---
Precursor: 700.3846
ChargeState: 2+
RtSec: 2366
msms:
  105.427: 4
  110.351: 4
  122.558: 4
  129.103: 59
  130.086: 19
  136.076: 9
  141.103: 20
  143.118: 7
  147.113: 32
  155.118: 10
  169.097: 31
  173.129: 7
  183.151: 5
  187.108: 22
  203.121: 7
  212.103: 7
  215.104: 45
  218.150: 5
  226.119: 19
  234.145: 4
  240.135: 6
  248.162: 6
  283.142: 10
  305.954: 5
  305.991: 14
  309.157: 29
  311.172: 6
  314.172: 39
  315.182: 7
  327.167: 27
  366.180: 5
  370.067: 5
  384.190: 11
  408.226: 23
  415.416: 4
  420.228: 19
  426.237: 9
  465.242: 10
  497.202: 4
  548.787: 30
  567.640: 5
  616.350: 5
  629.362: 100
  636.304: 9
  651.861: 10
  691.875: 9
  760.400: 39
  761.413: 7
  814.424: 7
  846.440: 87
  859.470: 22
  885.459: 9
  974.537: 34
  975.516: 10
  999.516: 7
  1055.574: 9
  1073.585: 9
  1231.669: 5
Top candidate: PAGTVKPLTDC[+57.0215]LK
Estimated probability: 0.99
Competing matches: none close
Formula: C61H106N16O19S
Theoretical neutral mass: 1398.7541 Da
Error: +0.4 ppm
Backbone bonds with an ion: 9 of 12
Protein: Carbon monoxide dehydrogenase (cooS1, Q189R4)
Species: Clostridioides difficile
Fragment assignments: 846.440 = y7; 129.103 = y1-H2O; 974.537 = y8; 147.113 = y1; 169.097 = b2; 309.157 = b4-H2O; 327.167 = b4; 408.226 = b5-H2O; 141.103 = a2; 420.228 = y3; 226.119 = b3; 130.086 = y1-NH3; 651.861 = y12++; 636.304 = y5; 426.237 = b5; 691.875 = prec-NH3++; 1231.669 = y11

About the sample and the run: The sample analysed here came from Clostridioides difficile 630. The peptides result from digestion with trypsin. Fragmentation by HCD; spectra measured on Q Exactive HF.